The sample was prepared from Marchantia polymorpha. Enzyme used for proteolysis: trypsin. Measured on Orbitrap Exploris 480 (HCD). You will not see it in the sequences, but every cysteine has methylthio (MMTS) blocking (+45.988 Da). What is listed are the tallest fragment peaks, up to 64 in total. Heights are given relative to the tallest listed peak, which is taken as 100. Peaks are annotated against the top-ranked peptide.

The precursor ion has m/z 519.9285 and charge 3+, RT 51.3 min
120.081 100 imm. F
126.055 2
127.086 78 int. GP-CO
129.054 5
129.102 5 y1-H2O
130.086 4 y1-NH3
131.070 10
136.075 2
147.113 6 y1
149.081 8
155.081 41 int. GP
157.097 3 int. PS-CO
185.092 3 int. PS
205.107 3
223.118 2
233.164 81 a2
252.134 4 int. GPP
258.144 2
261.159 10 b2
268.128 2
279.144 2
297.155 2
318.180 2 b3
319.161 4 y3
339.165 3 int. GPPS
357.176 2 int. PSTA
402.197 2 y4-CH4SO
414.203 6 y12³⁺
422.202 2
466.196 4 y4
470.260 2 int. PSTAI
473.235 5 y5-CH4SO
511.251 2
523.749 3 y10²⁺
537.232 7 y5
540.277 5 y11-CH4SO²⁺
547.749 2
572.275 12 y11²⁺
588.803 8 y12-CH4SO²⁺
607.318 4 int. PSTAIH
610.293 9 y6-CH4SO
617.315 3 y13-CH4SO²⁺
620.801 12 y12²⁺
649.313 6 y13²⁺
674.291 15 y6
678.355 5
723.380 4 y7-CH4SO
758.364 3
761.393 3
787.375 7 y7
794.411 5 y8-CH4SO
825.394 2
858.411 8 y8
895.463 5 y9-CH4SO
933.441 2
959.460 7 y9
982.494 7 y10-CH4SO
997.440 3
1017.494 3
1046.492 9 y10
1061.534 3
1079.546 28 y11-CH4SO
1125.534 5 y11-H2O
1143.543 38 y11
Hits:
1) FIGPPSTAIHAM[Oxidation]GDK (very high, 99%)
Modifications: oxidation on M12
Precursor error: -1.3 ppm
Backbone bonds with an ion: 12 of 14
Protein: Methylcrotonoyl-CoA carboxylase subunit alpha, mitochondrial (AXG93_3437s1140, A0A176W0T2)
Location: 177-191
Taxon: Marchantia polymorpha
Precursor neutral mass: 1556.764 Da